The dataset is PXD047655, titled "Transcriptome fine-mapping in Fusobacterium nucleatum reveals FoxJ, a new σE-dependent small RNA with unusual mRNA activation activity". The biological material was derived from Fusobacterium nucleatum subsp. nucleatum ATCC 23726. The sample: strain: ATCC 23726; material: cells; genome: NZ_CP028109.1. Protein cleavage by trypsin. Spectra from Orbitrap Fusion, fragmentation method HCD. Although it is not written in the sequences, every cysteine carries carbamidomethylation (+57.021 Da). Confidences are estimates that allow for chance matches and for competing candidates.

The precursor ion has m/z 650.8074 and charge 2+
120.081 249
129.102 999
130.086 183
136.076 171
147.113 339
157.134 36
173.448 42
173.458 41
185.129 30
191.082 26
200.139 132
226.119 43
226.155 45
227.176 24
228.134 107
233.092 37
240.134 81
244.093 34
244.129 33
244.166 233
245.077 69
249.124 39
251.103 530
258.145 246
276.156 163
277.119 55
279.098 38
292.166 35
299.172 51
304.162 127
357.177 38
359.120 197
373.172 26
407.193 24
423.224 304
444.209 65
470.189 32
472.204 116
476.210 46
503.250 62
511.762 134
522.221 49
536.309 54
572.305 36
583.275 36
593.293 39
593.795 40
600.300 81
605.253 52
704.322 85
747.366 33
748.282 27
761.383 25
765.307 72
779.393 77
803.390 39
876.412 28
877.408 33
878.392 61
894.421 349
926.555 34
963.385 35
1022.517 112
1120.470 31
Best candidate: DYKDENIFEK (very strong, 99%)
Formula: C58H85N13O21
Explained intensity: 78%
Backbone bonds with an ion: 8 of 9
Order taken from the database: E5-N6
What each peak is:
m/z 120.08: Imm-F
m/z 129.10: y1-H2O
m/z 130.09: y1-NH3
m/z 136.08: Imm-Y
m/z 147.11: y1
m/z 200.14: NI-CO internal
m/z 228.13: NI internal
m/z 244.09: EN internal
m/z 244.13: KD internal
m/z 245.08: DE internal
m/z 249.12: FE-CO internal
m/z 251.10: a2
m/z 258.15: y2-H2O
m/z 276.16: y2
m/z 277.12: FE internal
m/z 279.10: b2
m/z 292.17: YK internal
m/z 357.18: ENI internal
m/z 359.12: DEN internal
m/z 373.17: KDE internal
m/z 407.19: b3
m/z 423.22: y3
m/z 472.20: DENI internal
m/z 503.25: y8-NH3^2
m/z 511.76: y8^2
m/z 522.22: b4
m/z 536.31: y4
m/z 593.29: y9^2
m/z 593.80: y9^2 M+1
m/z 748.28: b6-NH3
m/z 761.38: y6-H2O
m/z 765.31: b6
m/z 779.39: y6
m/z 876.41: y7-H2O
m/z 878.39: b7
m/z 894.42: y7
m/z 1022.52: y8
Another precursor seems to contribute: SSDCRDLENAVVEGDER/3 at m/z 650.95, with y2 304.16, y4 476.21, y5 605.25, y6 704.32, y7 803.39, b8 963.39